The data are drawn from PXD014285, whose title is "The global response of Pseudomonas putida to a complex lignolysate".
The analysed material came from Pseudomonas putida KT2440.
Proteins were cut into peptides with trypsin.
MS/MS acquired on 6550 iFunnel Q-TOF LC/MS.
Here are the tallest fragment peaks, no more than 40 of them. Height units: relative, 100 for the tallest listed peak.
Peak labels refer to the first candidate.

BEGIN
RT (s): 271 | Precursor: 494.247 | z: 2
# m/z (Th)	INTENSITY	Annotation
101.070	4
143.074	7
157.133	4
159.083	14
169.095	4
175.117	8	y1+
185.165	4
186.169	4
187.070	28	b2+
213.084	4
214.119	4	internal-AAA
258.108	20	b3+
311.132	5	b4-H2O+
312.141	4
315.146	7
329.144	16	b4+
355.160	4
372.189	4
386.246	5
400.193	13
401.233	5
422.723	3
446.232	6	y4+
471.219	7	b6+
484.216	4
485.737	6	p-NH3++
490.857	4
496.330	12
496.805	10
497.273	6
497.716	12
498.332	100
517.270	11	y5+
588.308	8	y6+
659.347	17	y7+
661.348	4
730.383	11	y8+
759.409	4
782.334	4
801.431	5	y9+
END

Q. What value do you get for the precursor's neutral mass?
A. Multiplying (m/z − 1.00728) by 2 gives a neutral mass of 986.479 Da.

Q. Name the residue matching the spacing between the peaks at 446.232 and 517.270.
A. Gap 71.038: alanine (A), residue mass 71.037.

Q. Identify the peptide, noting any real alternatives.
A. {"DAAAAAAEAAR": "90%"}

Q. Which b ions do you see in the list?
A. b2, b3, b4 and b6.